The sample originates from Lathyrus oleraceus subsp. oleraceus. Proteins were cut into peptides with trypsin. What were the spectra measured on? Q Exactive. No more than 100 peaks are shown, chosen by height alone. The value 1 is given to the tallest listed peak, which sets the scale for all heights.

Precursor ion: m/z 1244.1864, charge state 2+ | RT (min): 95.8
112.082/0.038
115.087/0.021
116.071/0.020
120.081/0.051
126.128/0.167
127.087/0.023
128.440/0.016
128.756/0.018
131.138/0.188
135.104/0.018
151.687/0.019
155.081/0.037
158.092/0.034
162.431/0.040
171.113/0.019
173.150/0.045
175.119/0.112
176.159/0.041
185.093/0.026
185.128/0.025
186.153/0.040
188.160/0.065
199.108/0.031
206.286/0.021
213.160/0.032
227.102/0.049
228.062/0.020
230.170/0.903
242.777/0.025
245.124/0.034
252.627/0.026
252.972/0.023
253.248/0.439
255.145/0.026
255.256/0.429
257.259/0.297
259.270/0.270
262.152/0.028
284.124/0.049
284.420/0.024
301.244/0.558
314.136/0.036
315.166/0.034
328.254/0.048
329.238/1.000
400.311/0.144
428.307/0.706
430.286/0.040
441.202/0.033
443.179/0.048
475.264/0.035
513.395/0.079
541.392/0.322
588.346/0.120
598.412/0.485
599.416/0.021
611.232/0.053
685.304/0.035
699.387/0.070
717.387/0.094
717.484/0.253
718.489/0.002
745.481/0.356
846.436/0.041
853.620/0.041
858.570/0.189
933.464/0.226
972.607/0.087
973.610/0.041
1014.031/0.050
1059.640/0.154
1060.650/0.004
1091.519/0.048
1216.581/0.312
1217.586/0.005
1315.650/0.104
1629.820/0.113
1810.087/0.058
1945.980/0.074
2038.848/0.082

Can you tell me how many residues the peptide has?
Its length is 22 residues.

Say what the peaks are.
immonium F = 120.081; tag reporter = 126.128; internal GP-28 = 127.087; tag reporter = 131.138; internal GP = 155.081; y1-17 = 158.092; internal LG = 171.113; y1 = 175.119; internal LA = 185.128; internal PE-28 = 199.108; internal VL = 213.160; internal PE = 227.102; cleaved tag = 230.170; y2-17 = 245.124; y2 = 262.152; internal GPE = 284.124; a1 = 301.244; internal PES = 314.136; internal LNS = 315.166; b1 = 329.238; a2 = 400.311; b2 = 428.307; internal PESE = 443.179; y5 = 475.264; a3 = 513.395; b3 = 541.392; y6 = 588.346; b4 = 598.412; b4 M+1 = 599.416; internal PESEEL = 685.304; y7 = 717.387; a5 = 717.484; a5 M+1 = 718.489; b5 = 745.481; y8 = 846.436; b6 = 858.570; y9 = 933.464; b7 = 972.607; b7 M+1 = 973.610; b8 = 1059.640; b8 M+1 = 1060.650; y12 = 1216.581; y12 M+1 = 1217.586; y13 = 1315.650; y16 = 1629.820

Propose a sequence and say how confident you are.
1) [+229.1629]-VVLGFLNSLVGPESEELAAASR | 0.99

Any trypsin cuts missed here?
None were missed.

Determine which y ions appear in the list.
y1, y2, y5, y6, y7, y8, y9, y12, y13 and y16.